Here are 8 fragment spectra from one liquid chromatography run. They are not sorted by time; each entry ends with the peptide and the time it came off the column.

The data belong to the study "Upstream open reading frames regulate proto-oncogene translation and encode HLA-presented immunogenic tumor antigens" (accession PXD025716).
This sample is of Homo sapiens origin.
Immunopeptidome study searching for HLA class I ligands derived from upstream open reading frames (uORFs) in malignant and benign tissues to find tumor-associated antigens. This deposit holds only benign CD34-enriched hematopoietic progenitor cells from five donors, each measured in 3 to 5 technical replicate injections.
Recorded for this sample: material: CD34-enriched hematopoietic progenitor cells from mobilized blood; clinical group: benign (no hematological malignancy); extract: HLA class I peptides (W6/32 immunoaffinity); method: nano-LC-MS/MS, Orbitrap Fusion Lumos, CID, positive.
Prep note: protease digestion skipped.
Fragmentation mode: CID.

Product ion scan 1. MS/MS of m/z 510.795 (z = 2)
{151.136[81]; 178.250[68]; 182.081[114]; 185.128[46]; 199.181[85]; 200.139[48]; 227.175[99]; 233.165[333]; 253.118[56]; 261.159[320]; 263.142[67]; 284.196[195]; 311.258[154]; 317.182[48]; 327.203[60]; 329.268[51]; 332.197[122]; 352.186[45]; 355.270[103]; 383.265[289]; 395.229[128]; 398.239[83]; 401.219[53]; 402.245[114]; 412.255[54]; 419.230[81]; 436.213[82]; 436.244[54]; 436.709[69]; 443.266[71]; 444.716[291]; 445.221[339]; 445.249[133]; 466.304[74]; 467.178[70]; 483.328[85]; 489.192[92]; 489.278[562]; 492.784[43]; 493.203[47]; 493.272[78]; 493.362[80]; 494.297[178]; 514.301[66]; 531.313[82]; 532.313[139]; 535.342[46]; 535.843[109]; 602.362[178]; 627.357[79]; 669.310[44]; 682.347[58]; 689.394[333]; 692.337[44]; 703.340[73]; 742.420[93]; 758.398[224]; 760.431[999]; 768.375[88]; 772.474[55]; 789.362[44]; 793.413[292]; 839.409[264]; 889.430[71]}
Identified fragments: 760.431 is y7, 489.278 is y4, 689.394 is y6, 233.165 is a2, 261.159 is b2, 602.362 is y5, 532.313 is b5, 445.249 is b8++, 332.197 is b3, 402.245 is y3, 742.420 is y7-H2O, 419.230 is b4, 514.301 is b5-H2O, 436.244 is b8-H2O++, 401.219 is b4-H2O, 185.128 is int LA
Leading candidate: FLASLSNRL
Estimated confidence: very strong, 99%
tR = 53.7 min

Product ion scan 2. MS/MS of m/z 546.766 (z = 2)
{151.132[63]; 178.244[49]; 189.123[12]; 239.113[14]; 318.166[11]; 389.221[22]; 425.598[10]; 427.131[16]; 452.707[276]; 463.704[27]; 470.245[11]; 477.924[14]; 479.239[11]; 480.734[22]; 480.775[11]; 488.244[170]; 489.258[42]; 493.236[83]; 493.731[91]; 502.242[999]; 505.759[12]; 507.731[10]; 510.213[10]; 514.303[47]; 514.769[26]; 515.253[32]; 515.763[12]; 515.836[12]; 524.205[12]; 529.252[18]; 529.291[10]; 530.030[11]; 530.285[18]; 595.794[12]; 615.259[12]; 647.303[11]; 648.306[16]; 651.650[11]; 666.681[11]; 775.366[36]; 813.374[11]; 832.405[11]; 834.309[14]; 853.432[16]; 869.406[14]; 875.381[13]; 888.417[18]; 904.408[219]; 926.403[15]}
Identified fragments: 502.242 is b8++, 452.707 is b7++, 904.408 is b7, 493.731 is b8-NH3++, 493.236 is b8-H2O++, 775.366 is b6, 514.769 is precursor-CH4SO++, 389.221 is b3, 189.123 is y2, 647.303 is b5, 318.166 is y3, 832.405 is y7
Leading candidate: M(ox)LKEEQEVA
Estimated confidence: very strong, 99%
tR = 22.5 min

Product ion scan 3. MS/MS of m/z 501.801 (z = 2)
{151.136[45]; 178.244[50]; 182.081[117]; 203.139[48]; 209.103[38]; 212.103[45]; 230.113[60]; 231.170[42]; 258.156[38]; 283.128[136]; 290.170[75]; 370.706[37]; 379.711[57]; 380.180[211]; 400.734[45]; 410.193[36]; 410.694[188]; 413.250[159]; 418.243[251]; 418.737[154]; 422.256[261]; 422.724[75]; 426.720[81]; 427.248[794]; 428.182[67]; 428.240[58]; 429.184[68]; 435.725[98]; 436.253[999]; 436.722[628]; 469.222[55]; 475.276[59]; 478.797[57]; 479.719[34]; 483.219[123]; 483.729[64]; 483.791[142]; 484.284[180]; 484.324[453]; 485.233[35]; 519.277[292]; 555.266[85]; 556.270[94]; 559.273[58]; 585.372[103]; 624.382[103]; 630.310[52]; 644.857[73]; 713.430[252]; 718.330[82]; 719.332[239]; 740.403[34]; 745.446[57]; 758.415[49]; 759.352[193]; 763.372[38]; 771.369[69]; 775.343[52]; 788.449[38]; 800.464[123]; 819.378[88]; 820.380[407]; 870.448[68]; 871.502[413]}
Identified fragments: 436.253 is b8++, 427.248 is b8-H2O++, 484.324 is b4, 871.502 is b8, 519.277 is y5, 713.430 is b6, 800.464 is b7, 585.372 is b5, 290.170 is y3, 230.113 is int TQ, 745.446 is y7, 203.139 is y2, 400.734 is b7++, 212.103 is int TQ-H2O, 258.156 is b2
Leading candidate: TRLITQSAL
Estimated confidence: very strong, 99%
tR = 40.0 min

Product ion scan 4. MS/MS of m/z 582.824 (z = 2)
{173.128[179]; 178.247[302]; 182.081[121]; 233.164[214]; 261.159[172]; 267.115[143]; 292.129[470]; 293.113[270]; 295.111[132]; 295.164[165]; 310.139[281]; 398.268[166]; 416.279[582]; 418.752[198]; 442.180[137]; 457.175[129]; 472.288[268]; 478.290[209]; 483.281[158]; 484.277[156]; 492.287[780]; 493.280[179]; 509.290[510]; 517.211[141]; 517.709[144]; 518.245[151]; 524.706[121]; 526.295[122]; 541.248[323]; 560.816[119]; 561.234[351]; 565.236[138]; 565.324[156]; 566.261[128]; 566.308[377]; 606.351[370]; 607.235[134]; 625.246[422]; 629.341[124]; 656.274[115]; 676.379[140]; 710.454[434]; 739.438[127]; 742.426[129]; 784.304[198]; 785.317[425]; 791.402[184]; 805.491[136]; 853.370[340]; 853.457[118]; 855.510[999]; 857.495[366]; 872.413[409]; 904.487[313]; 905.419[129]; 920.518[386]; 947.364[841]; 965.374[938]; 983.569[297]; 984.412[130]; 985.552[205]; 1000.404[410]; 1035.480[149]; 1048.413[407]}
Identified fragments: 855.510 is b7, 492.287 is b8++, 509.290 is y8++, 292.129 is y2-H2O, 920.518 is y7, 983.569 is b8, 310.139 is y2, 293.113 is y2-NH3, 483.281 is b8-H2O++, 805.491 is y6, 742.426 is b6, 629.341 is b5, 182.081 is y1
Leading candidate: FPDLRLIQY
Estimated confidence: very strong, 99%
Likely also present: YMFVDENTF [z=2] - 295.111 is b2, 442.180 is b3, 541.248 is b4, 625.246 is y5, 656.274 is b5, 785.317 is b6, 1000.404 is b8
tR = 75.0 min

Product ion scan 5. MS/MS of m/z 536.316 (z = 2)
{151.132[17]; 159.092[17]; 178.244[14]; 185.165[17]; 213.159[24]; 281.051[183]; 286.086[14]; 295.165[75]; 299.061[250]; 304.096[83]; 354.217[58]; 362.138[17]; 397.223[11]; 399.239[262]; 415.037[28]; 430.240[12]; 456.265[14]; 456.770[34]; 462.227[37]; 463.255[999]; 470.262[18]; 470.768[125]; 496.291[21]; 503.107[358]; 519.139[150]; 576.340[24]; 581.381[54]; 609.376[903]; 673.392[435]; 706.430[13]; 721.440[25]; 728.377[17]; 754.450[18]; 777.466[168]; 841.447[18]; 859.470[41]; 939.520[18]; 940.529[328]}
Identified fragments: 463.255 is y4, 609.376 is b5, 673.392 is y6, 940.529 is b8, 399.239 is b3, 777.466 is b7, 295.165 is y2, 581.381 is a5, 859.470 is y7, 213.159 is b2, 576.340 is y5, 496.291 is b4, 185.165 is a2, 159.092 is immonium W, 706.430 is b6, 397.223 is int LWP
Leading candidate: VLWPLPAYL
Estimated confidence: very strong, 99%
tR = 101.1 min

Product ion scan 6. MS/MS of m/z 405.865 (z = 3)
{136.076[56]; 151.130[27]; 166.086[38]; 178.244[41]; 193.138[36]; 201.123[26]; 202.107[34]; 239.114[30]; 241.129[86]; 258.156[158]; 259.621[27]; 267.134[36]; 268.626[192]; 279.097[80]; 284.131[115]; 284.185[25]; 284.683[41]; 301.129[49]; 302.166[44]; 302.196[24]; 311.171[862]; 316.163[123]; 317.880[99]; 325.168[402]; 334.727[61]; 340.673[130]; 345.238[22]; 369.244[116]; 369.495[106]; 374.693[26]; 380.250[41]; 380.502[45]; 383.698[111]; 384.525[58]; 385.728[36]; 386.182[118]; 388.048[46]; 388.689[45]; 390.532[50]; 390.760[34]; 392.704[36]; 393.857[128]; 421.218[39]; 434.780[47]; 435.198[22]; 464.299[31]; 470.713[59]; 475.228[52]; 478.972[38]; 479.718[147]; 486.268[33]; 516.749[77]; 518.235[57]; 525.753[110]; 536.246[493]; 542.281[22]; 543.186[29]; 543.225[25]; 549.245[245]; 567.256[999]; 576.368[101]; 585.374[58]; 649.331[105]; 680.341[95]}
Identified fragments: 567.256 is y4, 536.246 is b4, 325.168 is b5++, 549.245 is y4-H2O, 268.626 is b4++, 258.156 is b2, 479.718 is y7++, 340.673 is y5++, 316.163 is b5-H2O++, 386.182 is y3-H2O, 284.131 is y4++, 525.753 is b8++, 649.331 is b5, 680.341 is y5, 241.129 is b2-NH3, 279.097 is int YD, 516.749 is b8-H2O++, 470.713 is y7-H2O++, 518.235 is b4-H2O, 136.076 is immonium Y, 475.228 is b7++, 301.129 is int YH, 421.218 is b3, 166.086 is y1, 267.134 is y2, 202.107 is b3-H2O++, 239.114 is int HT, 259.621 is b4-H2O++, 435.198 is int RYD
Leading candidate: TRYDLYHTF
Estimated confidence: very strong, 99%
tR = 45.5 min

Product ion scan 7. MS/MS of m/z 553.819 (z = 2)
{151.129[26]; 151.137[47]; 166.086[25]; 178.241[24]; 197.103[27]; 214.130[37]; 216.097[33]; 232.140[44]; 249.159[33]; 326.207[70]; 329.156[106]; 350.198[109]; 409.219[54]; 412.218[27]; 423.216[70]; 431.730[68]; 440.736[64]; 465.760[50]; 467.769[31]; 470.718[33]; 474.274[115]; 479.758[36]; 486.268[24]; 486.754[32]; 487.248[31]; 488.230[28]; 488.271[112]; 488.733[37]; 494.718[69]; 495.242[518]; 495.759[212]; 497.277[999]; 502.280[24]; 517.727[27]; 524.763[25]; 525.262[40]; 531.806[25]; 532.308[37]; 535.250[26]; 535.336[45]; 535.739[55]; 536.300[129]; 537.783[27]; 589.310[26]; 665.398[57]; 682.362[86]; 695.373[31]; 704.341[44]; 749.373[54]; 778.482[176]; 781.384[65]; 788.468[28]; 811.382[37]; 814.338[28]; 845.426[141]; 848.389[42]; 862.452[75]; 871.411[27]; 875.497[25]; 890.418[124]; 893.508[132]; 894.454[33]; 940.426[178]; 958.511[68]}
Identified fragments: 778.482 is y6, 845.426 is b7-NH3, 893.508 is y7, 488.271 is b8++, 350.198 is b6++, 329.156 is b3, 682.362 is b6-NH3, 862.452 is b7, 423.216 is b7-NH3++, 958.511 is b8-NH3, 431.730 is b7++, 665.398 is y5, 214.130 is b2, 479.758 is b8-NH3++, 197.103 is b2-NH3, 875.497 is y7-H2O, 486.268 is int RDIT
Leading candidate: GRDITRYLI
Estimated confidence: very strong, 99%
tR = 46.8 min

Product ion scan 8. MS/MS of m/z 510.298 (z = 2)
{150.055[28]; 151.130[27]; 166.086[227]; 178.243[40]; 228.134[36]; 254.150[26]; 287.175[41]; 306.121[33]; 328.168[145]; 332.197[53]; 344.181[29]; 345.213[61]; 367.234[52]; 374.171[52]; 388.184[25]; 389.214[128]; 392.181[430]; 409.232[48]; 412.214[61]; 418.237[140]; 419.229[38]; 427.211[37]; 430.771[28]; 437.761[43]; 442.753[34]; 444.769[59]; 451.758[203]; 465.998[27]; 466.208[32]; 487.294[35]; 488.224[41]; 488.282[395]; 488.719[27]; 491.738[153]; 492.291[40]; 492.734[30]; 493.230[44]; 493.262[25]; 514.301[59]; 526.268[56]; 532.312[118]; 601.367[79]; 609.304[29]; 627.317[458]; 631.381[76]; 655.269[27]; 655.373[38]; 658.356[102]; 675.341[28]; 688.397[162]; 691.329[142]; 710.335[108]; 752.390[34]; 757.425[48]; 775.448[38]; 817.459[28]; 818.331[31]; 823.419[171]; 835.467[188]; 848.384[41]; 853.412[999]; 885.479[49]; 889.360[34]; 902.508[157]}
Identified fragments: 488.282 is y4, 451.758 is b8++, 835.467 is y7, 688.397 is y6, 902.508 is b8, 418.237 is y7++, 389.214 is y3, 532.312 is b5, 601.367 is y5, 631.381 is b6, 514.301 is b5-H2O, 332.197 is b3, 885.479 is b8-NH3, 409.232 is y7-H2O++, 419.229 is b4, 442.753 is b8-H2O++, 817.459 is y7-H2O
Leading candidate: ALFSLVDRV
Estimated confidence: very strong, 99%
Likely also present: MPVPTTPEF [z=2] - 166.086 is y1, 328.168 is b3, 392.181 is y3, 493.230 is y4, 526.268 is b5, 627.317 is b6, 691.329 is y6, 853.412 is b8
tR = 66.4 min